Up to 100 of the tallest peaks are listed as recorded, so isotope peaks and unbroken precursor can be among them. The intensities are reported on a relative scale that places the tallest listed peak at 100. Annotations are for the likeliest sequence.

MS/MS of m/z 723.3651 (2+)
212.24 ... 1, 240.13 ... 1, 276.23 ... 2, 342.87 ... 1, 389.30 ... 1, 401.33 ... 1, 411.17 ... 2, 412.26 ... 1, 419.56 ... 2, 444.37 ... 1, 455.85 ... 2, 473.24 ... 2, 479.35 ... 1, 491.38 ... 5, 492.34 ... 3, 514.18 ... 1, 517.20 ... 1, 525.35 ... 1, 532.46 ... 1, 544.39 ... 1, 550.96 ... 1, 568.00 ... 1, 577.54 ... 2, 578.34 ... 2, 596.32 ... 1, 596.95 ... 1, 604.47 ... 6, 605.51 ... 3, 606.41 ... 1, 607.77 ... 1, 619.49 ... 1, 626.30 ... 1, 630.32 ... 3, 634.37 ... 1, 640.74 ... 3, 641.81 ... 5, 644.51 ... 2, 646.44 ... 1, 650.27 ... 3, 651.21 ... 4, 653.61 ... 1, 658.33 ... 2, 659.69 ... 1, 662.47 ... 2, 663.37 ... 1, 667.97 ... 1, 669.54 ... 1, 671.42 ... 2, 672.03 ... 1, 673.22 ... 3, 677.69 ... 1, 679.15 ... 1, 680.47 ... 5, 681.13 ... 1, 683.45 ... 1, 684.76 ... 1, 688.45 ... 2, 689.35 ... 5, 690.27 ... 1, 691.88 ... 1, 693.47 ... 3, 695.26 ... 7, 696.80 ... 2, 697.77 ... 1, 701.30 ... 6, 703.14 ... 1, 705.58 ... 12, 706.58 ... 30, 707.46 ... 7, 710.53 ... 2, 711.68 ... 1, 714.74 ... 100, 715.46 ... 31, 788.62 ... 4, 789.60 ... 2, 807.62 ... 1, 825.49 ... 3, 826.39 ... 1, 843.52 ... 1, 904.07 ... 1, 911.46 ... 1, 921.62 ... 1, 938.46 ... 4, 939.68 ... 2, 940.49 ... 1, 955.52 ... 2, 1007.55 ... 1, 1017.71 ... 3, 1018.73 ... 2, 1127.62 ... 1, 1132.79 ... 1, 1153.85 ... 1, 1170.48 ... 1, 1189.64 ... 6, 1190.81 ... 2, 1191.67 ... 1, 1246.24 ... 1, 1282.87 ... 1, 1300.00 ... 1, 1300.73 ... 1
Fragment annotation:
276.23: y2 +EK
491.38: y4 +SQ
604.47: y5 +I
788.62: y7 +AI
1017.71: y9 +ND
1189.64: y11 +GD
825.49: b8-17
938.46: b9-17
630.32: a6
714.74: prec-18^2
605.51: y5 isotope
789.60: y7 isotope
826.39: b8-17 isotope
1018.73: y9 isotope
1190.81: y11 isotope
ID: QKGDNDAIISQEK [0.99]
PTMs: none | Calculated mass: 1444.7158 Da | Stretches of unproven order: Q1-K2, G3-D4, N5-D6, A7-I8, S10-Q11, E12-K13

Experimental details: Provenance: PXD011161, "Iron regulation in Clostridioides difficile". The sample analysed here came from Clostridioides difficile 050-P50-2011. Conditions of this sample: material: cells (cytoplasmic proteome); genotype: wild type; treatment: high iron; dose: 15 µM iron; time: exponential growth phase; medium: Clostridium difficile minimal medium (CDMM). Enzyme: trypsin. Fragment spectra were generated by CID and measured on LTQ Orbitrap Elite. Fragment masses are of low resolution, good to about 0.5 m/z.